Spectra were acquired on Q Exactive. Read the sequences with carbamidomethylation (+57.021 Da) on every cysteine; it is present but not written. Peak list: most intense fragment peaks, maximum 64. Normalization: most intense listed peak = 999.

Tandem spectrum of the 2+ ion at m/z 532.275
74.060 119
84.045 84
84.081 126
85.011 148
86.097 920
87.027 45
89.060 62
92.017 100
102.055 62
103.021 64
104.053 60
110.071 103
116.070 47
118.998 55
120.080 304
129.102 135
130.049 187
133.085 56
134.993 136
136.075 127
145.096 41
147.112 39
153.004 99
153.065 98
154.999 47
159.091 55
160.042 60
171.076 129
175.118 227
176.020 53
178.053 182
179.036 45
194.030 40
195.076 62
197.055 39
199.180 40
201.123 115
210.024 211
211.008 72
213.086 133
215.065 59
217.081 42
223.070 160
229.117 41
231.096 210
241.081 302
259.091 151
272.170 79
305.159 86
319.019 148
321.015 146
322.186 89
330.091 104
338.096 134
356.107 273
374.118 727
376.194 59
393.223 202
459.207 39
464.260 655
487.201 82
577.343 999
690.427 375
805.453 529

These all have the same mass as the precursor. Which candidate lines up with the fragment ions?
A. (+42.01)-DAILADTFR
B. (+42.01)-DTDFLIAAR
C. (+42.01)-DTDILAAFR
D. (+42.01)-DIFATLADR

Answer: C

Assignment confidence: 99%
Fragment annotation: immonium T = 74.060, immonium L/I = 86.097, immonium F = 120.080, a1 = 130.049, y1 = 175.118, int DI-CO = 201.123, int TD = 217.081, int DI = 229.117, a2 = 231.096, b2-H2O = 241.081, b2 = 259.091, y2-NH3 = 305.159, y2 = 322.186, b3-H2O = 356.107, b3 = 374.118, y3-NH3 = 376.194, y3 = 393.223, a4 = 459.207, y4 = 464.260, b4 = 487.201, y5 = 577.343, y6 = 690.427, y7 = 805.453